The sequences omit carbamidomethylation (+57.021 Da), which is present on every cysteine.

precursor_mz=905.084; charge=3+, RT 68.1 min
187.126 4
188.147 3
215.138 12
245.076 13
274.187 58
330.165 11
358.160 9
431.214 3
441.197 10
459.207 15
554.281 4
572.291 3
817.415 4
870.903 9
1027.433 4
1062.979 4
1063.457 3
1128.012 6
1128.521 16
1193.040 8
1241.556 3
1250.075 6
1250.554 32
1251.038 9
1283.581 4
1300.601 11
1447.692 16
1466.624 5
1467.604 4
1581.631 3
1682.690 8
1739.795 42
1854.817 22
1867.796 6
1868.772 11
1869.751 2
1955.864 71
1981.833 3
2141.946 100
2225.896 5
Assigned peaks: y2 +VR = 274.187, y12 = 1447.692, y14 +YE = 1739.795, y15 +D = 1854.817, y16 +T = 1955.864, y17 +W = 2141.946, y18++ +L = 1128.012, b2 +TI = 215.138, b3 +D = 330.165, b4 +E = 459.207, b5 +L = 572.291, b4-H2O = 441.197, b5-H2O = 554.281, a4 = 431.214, internal DE = 245.076, internal IDE = 358.160
Peptide call: TIDELWTDYEFPQEEGNRTDVR
Chance of being right: 99%
Modified residues: none
Bonds covered: 9 of 21
Protein: beta-galactosidase (SMACR_06980, A0A8S8ZLJ7)
Location: 909-930
Observed mass: 2712.230 Da

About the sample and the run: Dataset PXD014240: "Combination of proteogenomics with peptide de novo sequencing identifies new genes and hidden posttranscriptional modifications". The sample analysed here came from Sordaria macrospora. The sample: strain: R19027 (wild type); genotype: wild type; genome: PRJNA391581; material: mycelium; time: 7 days; medium: BMM liquid medium; method: trypsin digestion, pH 8. The digest was prepared with trypsin.